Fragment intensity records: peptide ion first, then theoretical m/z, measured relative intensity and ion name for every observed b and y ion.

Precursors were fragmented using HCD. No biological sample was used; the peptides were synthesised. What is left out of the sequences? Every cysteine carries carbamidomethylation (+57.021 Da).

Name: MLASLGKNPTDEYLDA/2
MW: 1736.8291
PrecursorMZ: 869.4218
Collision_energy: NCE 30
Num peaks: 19
205.08 34 y2
245.13 100 b2
316.17 50 b3
318.17 27 y3
403.20 30 b4
481.23 7 y4
516.29 21 b5
564.79 17 b11^2
573.31 6 b6
629.31 33 b12^2
701.40 13 b7
815.44 36 b8
923.40 16 y8
1128.57 14 b11
1222.56 25 y11
1257.61 47 b12
1335.64 7 y12
1420.68 21 b13
1422.67 13 y13

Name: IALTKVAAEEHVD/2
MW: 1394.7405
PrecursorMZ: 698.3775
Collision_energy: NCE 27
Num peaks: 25
134.04 1 y1
185.13 27 b2
233.11 7 y2
298.21 13 b3
370.17 16 y3
399.26 20 b4
499.21 12 y4
527.36 8 b5
549.77 14 y10^2
582.32 100 b11^2
606.32 30 y11^2
626.42 22 b6
628.26 6 y5
631.86 53 b12^2
641.84 19 y12^2
697.46 10 b7
768.50 4 b8
770.33 31 y7
869.40 31 y8
897.54 7 b9
997.49 17 y9
1026.58 22 b10
1098.54 16 y10
1163.64 4 b11
1211.63 6 y11

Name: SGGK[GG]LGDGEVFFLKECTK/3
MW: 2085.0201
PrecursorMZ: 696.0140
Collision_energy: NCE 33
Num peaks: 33
145.06 12 b2
147.11 20 y1
202.08 5 b3
248.16 9 y2
333.17 4 y5^2
389.71 9 y6^2
408.19 24 y3
444.22 48 b4
463.24 22 y7^2
536.78 36 y8^2
537.23 42 y4
557.30 31 b5
586.31 18 y9^2
614.33 4 b6
650.83 3 y10^2
665.33 74 y5
679.34 32 y11^2
729.35 9 b7
736.86 17 y12^2
765.37 100 y13^2
778.41 71 y6
786.37 6 b8
821.91 97 y14^2
915.42 36 b9
925.48 95 y7
942.98 6 y15^2
1014.49 22 b10
1072.55 87 y8
1161.55 8 b11
1171.62 23 y9
1308.62 4 b12
1357.68 4 y11
1529.73 4 y13

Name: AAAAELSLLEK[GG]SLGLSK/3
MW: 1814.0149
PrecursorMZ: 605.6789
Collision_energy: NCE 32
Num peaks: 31
143.08 100 b2
147.11 9 y1
214.12 36 b3
234.14 29 y2
285.16 8 b4
347.23 9 y3
404.25 34 y4
414.20 4 b5
423.76 4 y7^2
488.28 5 y8^2
517.33 15 y5
527.28 3 b6
544.82 16 y9^2
601.36 9 y10^2
604.37 39 y6
614.31 2 b7
644.88 22 y11^2
701.42 23 y12^2
727.40 2 b8
765.94 15 y13^2
801.46 21 y14^2
836.98 21 y15^2
840.48 1 b9
846.50 31 y7
872.50 4 y16^2
975.55 51 y8
1088.63 48 y9
1201.72 18 y10
1288.75 28 y11
1401.83 6 y12
1530.87 1 y13

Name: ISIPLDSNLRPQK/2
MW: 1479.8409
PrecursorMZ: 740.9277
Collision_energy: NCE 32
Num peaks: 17
147.11 3 y1
201.12 10 b2
372.22 6 y3
479.26 1 y8^2
528.33 3 y4
535.80 4 y9^2
584.33 100 y10^2
640.87 12 y11^2
684.39 3 y12^2
755.45 3 y6
842.48 13 y7
957.51 21 y8
1070.60 7 y9
1109.63 2 b10
1167.65 59 y10
1280.73 2 y11
1367.76 1 y12

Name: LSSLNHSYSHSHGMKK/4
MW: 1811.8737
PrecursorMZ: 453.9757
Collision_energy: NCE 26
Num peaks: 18
147.11 8 y1
201.12 9 b2
344.18 3 y6^2
412.71 1 y7^2
456.23 2 y8^2
463.27 3 y4
471.55 6 y12^3
509.25 6 y13^3
537.76 3 y9^2
538.26 50 y14^3
556.26 3 b15^3
567.27 100 y15^3
581.28 8 y10^2
600.33 3 y5
649.81 8 y11^2
687.36 4 y6
706.83 10 y12^2
763.37 5 y13^2

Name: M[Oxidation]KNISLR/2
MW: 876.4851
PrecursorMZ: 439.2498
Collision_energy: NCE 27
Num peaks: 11
175.12 10 y1
276.14 19 b2
288.20 4 y2
365.73 8 y6^2
375.24 27 y3
390.18 9 b3
488.32 32 y4
503.26 5 b4
602.36 100 y5
703.38 1 b6
730.46 12 y6